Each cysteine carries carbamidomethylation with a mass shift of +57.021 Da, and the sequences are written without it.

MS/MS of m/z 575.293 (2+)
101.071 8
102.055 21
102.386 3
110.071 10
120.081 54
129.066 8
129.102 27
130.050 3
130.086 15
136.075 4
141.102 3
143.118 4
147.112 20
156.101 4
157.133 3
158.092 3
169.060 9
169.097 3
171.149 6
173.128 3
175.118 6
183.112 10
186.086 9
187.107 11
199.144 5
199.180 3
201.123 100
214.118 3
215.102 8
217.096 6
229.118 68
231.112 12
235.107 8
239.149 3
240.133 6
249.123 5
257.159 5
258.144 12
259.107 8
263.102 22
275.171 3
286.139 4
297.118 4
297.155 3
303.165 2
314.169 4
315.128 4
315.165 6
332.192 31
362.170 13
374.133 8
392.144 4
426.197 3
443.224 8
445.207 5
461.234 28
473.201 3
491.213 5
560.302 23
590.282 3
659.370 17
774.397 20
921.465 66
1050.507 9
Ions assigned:
ion	m/z
y1	147.112
y2	275.171
y3	332.192
y4	461.234
y5	560.302
y6	659.370
y7	774.397
y8	921.465
y9	1050.507
b2	229.118
b4	491.213
b5	590.282
y1-H2O	129.102
y1-NH3	130.086
y2-H2O	257.159
y2-NH3	258.144
y3-NH3	315.165
y4-H2O	443.224
b4-H2O	473.201
a2	201.123
GQ-CO internal	158.092
VV-CO internal	171.149
GQ internal	186.086
DV-CO internal	187.107
VV internal	199.144
DV internal	215.102
FD-CO internal	235.107
FD internal	263.102
VEG internal	286.139
EGQ-H2O internal	297.118
DVV internal	314.169
EGQ internal	315.128
FDV internal	362.170
EFD-H2O internal	374.133
EFD internal	392.144
imm. Q	101.071
imm. E	102.055
imm. F	120.081
Putative peptide: VEFDVVEGQK
Conf.: confident, 99%
Alternative assignments: n/a
Modified residues: none; Elemental formula: C51H80N12O18; Theoretical neutral mass: 1148.5714 Da; Intensity explained: 83%; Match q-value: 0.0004; Residues whose order the peaks leave open: none

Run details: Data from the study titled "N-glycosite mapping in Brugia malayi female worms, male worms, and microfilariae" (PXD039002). Sample species: Brugia malayi. Sample conditions: material: microfilariae; time: microfilariae; treatment: PNGase F deglycosylation in 18O water; extract: total tryptic peptides (no enrichment). Proteolysis was carried out with trypsin. Fragmentation by HCD; spectra measured on Q Exactive.